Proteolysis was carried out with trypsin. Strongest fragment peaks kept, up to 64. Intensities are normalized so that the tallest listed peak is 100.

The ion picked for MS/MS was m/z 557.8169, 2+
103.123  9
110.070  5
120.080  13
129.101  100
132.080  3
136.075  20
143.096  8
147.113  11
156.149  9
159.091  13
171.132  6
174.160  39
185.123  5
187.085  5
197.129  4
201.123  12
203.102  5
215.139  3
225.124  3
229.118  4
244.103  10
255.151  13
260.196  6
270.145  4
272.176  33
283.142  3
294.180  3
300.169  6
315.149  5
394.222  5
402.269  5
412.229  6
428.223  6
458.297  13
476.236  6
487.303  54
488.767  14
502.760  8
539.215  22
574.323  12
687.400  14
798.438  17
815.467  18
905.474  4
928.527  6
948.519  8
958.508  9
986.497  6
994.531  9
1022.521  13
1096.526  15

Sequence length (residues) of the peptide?
10 residues.

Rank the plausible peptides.
WIQLGDAALK
Confidence in the match: 99%

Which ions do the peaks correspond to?
mz,ion
129.101,y1-18
147.113,y1
159.091,immonium W
260.196,y2
272.176,a2
300.169,b2
402.269,y4
428.223,b3
574.323,y6
687.400,y7
798.438,y8-17
815.467,y8

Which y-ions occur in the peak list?
y1, y2, y4, y6, y7 and y8.

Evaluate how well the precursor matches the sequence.
The calculated value is m/z 557.8164, and the resulting error is +0.9 ppm.

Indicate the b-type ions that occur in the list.
b2 and b3.